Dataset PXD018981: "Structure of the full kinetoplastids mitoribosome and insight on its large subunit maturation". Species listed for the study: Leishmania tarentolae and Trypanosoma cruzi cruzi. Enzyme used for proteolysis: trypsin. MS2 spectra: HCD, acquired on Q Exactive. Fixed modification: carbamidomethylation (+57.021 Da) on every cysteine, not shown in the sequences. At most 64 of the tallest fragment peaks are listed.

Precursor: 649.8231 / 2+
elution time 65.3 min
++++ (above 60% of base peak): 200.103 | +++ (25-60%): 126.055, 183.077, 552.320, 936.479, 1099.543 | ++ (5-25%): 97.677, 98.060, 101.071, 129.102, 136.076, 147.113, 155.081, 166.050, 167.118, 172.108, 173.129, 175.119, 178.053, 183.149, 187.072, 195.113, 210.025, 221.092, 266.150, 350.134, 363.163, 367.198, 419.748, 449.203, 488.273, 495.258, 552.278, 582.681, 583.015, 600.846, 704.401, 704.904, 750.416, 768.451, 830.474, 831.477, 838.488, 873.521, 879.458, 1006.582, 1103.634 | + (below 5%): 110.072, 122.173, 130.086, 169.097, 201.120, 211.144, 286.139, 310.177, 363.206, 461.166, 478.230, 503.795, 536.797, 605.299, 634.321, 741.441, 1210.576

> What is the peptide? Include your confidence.
AQYGEVVGQGYK [confident, 99%]

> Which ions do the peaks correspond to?
200.103: b_2 | 1099.543: y_10 | 183.077: b_2-NH3 | 936.479: y_9 | 129.102: y_1-H2O | 136.076: Imm-Y | 552.278: y_5 | 750.416: y_7 | 367.198: y_3 | 350.134: int. YGE | 879.458: y_8 | 172.108: a_2 | 221.092: int. YG | 187.072: int. GE | 449.203: int. YGEV | 147.113: y_1 | 495.258: y_4 | 363.163: b_3 | 101.071: Imm-Q | 1210.576: y_11-NH3 | 605.299: y_11-H2O 2+ | 310.177: y_2 | 286.139: int. GEV | 634.321: y_6-NH3 | 130.086: y_1-NH3 | 478.230: y_4-NH3